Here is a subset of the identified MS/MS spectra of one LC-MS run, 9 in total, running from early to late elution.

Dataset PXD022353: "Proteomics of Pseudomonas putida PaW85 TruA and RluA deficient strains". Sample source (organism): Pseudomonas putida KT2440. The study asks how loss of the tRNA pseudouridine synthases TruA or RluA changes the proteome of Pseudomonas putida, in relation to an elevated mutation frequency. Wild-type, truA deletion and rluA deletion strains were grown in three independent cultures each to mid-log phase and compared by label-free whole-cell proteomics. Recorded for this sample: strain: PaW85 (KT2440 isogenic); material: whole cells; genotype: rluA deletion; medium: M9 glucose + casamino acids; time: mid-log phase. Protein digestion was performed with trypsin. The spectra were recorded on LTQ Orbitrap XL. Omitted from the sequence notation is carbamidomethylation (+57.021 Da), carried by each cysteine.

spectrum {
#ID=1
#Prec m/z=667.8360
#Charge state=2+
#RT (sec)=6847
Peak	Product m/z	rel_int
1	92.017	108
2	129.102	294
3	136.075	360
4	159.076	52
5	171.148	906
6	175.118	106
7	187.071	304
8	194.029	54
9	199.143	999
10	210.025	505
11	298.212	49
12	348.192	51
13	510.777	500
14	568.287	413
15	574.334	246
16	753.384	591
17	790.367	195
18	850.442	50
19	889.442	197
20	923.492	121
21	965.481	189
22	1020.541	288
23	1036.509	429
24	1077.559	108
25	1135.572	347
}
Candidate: DAAGPGLSTYNLR (prob. 0.99)
PTMs: none | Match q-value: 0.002 | Species: Pseudomonas putida | Precursor neutral mass: 1333.657 Da
Fragment ions: 136.075 immonium Y; 159.076 a2; 175.118 y1; 187.071 b2; 510.777 y9^2+; 753.384 y6; 923.492 y8; 1020.541 y9; 1077.559 y10
Further peaks fit a co-eluting peptide: VVVADFEPMKAK [z=2] - 199.143 b2; 298.212 b3; 574.334 y5; 850.442 y7; 1036.509 y9; 1135.572 y10

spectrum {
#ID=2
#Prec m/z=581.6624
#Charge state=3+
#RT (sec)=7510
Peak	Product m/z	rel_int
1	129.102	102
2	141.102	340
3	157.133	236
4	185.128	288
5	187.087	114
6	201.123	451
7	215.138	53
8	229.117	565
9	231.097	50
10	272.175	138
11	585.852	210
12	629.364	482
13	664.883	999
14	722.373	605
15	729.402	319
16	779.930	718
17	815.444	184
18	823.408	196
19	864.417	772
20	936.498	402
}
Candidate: LATEASGAEIVTVAVRR (prob. 0.90)
PTMs: none | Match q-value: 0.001 | Species: Pseudomonas putida | Precursor neutral mass: 1741.965 Da
Fragment ions: 157.133 a2; 185.128 b2; 201.123 VT internal; 231.097 TE internal; 585.852 y11^2+; 629.364 y12^2+; 664.883 y13^2+; 729.402 y14^2+; 779.930 y15^2+; 815.444 y16^2+

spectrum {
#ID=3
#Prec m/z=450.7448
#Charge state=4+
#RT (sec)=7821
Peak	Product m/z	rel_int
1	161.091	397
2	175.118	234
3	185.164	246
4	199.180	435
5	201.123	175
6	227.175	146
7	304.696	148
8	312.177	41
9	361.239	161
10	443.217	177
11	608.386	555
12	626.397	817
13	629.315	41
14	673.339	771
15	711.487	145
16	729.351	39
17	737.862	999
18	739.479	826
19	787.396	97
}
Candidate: ILVEGQRVEFSVMHR (prob. 0.99)
PTMs: none | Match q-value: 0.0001 | Species: Pseudomonas putida | Precursor neutral mass: 1798.950 Da
Fragment ions: 175.118 y1; 199.180 a2; 227.175 b2; 312.177 y2; 443.217 y3; 629.315 y5; 673.339 y11^2+; 729.351 y12-NH3^2+; 737.862 y12^2+; 787.396 y13^2+

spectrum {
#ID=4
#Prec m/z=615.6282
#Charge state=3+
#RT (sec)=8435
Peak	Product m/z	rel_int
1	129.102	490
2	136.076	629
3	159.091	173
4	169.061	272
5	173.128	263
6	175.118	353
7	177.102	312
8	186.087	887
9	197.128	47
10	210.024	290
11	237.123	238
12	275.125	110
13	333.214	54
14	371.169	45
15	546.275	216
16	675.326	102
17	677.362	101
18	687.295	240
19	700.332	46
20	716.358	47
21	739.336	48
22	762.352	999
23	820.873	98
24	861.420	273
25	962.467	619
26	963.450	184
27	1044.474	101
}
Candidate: GQIGESDPVTVSENAWR (prob. 0.99)
PTMs: none | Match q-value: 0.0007 | Species: Pseudomonas putida | Precursor neutral mass: 1843.863 Da
Fragment ions: 159.091 immonium W; 169.061 b2-NH3; 175.118 y1; 186.087 b2; 197.128 PV internal; 546.275 y4; 675.326 y5; 687.295 b7; 762.352 y6; 861.420 y7; 962.467 y8

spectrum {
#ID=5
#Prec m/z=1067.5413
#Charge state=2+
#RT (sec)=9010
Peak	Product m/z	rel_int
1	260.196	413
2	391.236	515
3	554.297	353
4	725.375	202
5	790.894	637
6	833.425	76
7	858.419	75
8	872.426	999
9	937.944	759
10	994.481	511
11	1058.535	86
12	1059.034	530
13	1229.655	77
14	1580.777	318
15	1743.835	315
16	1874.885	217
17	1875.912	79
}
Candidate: TGNKFERPVTVGYMYMLK (prob. 0.90)
PTMs: none | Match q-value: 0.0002 | Species: Pseudomonas putida | Precursor neutral mass: 2133.068 Da
Fragment ions: 260.196 y2; 391.236 y3; 554.297 y4; 725.375 b13^2+; 790.894 b14^2+; 833.425 b7; 872.426 b15^2+; 937.944 b16^2+; 994.481 b17^2+; 1058.535 parent-H2O^2+; 1059.034 parent-NH3^2+; 1229.655 b11; 1580.777 b14; 1743.835 b15; 1874.885 b16

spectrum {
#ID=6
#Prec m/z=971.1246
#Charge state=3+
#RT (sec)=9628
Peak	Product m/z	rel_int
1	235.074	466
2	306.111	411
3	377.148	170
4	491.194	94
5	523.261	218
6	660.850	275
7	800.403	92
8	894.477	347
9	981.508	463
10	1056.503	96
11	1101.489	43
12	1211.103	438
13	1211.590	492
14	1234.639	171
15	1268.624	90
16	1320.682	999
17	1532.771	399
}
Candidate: SM[Oxidation]AANPIVFACSNPDPEISPELAHATR (prob. 0.90)
PTMs: oxidation on M2 | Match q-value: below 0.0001 | Species: Pseudomonas putida | Precursor neutral mass: 2910.352 Da
Fragment ions: 235.074 b2; 306.111 b3; 377.148 b4; 491.194 b5; 660.850 y12^2+; 800.403 b8; 894.477 y8; 981.508 y9; 1056.503 y19^2+; 1211.103 y22^2+; 1320.682 y12; 1532.771 y14

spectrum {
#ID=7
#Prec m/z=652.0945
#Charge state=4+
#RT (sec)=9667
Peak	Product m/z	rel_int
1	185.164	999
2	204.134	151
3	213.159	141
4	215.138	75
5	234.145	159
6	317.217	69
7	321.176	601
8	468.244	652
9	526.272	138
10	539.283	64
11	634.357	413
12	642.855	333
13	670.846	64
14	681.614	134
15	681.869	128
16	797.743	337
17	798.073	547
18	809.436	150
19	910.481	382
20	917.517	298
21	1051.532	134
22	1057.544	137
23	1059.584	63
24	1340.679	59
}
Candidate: VLSSNRHKITEPWFTDTYLLGK (prob. 0.90)
PTMs: none | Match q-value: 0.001 | Species: Pseudomonas putida | Precursor neutral mass: 2604.349 Da
Fragment ions: 185.164 a2; 204.134 y2; 213.159 b2; 317.217 y3; 670.846 y11^2+; 681.869 b12^2+; 809.436 y7; 910.481 y8; 1057.544 y9; 1340.679 y11

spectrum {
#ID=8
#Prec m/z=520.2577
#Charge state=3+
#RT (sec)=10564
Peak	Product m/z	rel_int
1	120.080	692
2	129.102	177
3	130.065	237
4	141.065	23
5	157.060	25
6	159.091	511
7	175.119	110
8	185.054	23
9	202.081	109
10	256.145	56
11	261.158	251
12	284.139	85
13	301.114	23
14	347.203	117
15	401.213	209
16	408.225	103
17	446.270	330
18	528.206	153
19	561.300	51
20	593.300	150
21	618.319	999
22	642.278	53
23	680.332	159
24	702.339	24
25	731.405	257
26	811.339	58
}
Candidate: ADNLNNWLGDVATR (prob. 0.99)
PTMs: none | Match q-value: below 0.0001 | Species: Pseudomonas putida | Precursor neutral mass: 1557.751 Da
Fragment ions: 159.091 immonium W; 175.119 y1; 301.114 b3; 347.203 y3; 446.270 y4; 561.300 y5; 618.319 y6; 642.278 b6; 731.405 y7; 811.339 b7-NH3

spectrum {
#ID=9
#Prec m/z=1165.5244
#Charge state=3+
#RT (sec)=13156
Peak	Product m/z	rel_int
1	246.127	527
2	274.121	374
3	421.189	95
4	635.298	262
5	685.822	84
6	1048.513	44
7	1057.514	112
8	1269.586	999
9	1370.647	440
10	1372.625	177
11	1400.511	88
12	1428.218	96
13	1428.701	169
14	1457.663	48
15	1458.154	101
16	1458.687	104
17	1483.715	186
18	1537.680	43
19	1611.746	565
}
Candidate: CIFCGLCEEACPTTAIQLTPDFEMAEFKR (prob. 0.90)
PTMs: only the fixed ones | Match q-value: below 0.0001 | Species: Pseudomonas putida | Precursor neutral mass: 3493.551 Da
Fragment ions: 246.127 a2; 274.121 b2; 421.189 b3; 635.298 y10^2+; 685.822 y11^2+; 1057.514 y8; 1269.586 y10; 1370.647 y11; 1372.625 y23^2+; 1400.511 b11; 1457.663 y25^2+; 1458.154 y25^2+ isotope; 1483.715 y12; 1537.680 y26^2+